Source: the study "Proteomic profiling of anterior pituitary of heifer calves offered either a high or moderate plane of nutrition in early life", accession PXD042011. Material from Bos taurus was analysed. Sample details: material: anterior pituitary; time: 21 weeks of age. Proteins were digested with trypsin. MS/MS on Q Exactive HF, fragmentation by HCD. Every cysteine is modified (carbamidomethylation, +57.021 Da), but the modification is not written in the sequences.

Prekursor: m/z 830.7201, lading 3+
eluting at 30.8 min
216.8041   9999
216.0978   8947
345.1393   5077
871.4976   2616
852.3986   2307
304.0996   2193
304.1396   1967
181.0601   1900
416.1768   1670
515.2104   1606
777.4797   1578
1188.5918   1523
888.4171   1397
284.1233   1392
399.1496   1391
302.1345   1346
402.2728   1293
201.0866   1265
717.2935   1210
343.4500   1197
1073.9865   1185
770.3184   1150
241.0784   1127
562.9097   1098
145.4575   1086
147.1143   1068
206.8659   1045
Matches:
1. SQEATEAAPSSAGDMADTPRDAALK - 0.90
Molecular formula: C100H164N30O42S | Mass error: +1.8 ppm | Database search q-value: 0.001 | Protein match: Septin 9 (SEPTIN9, A0A3Q1MB56) | Protein positions: 237-261 | Precursor neutral mass: 2489.138 Da
Peaks accounted for: 147.1143 [y1]; 201.0866 [int. EA]; 216.0978 [b2]; 284.1233 [int. EAT-H2O]; 302.1345 [int. EAT]; 345.1393 [b3]; 399.1496 [b4-NH3]; 402.2728 [y4]; 416.1768 [b4]; 515.2104 [int. PSSAGD]; 717.2935 [b7]; 770.3184 [b8-H2O]; 871.4976 [y8]; 1188.5918 [y11]